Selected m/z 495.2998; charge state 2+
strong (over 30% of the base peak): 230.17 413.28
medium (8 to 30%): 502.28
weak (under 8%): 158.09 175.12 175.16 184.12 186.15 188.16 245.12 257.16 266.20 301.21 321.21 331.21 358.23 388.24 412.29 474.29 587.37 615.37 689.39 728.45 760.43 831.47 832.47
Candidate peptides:
#1 (tmt)-ASNLLSR	90%
Chemical formula: C39[13C]4H77N12[15N]O13
Intensity explained: 39%
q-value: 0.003
From protein: Protein PRRC2A (Prrc2a, Q7TSC1)
Organism: Mus musculus
Order not fixed by the main ion series: none
Peaks accounted for: 158.09 -> y1-NH3 | 175.12 -> y1 | 230.17 -> cleaved tag | 245.12 -> y2-NH3 | 301.21 -> b1 | 388.24 -> b2 | 474.29 -> a3 | 502.28 -> b3 | 587.37 -> a4 | 615.37 -> b4 | 689.39 -> y6 | 728.45 -> b5

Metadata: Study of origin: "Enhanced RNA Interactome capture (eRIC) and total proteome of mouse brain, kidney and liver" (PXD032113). Sample from Mus musculus. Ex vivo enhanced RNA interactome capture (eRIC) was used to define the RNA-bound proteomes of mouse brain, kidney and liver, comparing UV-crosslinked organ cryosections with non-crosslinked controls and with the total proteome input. Sample details: strain: C57BL/6J; genotype: wild type. Protein cleavage by trypsin. The instrument was Orbitrap Fusion Lumos.